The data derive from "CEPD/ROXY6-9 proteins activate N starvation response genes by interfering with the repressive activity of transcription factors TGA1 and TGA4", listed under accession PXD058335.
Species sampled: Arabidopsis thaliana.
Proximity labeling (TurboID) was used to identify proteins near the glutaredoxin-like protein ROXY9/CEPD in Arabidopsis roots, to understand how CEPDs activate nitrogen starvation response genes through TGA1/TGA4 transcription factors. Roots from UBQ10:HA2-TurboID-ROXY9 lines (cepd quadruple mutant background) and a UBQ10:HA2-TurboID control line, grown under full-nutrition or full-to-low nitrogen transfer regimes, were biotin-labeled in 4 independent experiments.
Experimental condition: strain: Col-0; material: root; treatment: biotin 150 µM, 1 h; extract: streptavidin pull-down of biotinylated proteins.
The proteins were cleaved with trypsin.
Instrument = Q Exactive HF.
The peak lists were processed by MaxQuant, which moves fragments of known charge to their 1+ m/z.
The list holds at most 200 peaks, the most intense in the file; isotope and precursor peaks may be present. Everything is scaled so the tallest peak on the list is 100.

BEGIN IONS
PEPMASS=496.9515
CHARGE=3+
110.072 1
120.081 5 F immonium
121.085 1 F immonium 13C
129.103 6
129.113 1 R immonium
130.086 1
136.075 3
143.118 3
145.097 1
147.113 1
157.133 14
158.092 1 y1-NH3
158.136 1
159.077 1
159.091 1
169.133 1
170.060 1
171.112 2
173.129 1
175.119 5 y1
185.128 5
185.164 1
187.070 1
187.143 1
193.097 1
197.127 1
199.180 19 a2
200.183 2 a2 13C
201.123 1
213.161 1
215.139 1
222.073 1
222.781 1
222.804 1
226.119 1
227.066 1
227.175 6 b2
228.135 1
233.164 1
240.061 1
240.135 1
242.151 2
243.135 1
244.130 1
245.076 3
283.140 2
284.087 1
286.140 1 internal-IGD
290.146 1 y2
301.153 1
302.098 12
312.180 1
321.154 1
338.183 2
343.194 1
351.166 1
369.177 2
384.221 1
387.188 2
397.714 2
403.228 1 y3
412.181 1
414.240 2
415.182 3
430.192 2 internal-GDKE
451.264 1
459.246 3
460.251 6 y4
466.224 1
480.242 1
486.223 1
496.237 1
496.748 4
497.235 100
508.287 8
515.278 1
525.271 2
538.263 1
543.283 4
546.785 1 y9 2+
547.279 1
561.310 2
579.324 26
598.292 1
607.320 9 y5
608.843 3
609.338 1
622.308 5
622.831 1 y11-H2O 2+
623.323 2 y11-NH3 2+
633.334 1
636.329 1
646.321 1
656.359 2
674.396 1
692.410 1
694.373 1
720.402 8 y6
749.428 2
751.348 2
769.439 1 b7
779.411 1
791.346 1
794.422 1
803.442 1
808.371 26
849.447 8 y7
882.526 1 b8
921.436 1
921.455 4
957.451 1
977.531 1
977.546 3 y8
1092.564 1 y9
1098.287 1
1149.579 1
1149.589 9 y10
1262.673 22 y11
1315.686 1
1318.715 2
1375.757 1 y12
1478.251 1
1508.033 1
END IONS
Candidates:
1) LIIGDKEIFGIS[+27.9949]R (0.90)
Modified residues: formylation on S12
Calculated monoisotopic mass: 1487.8348 Da
Backbone bonds with an ion: 12 of 12
Protein: Bifunctional ligase/repressor BirA (birA, P06709)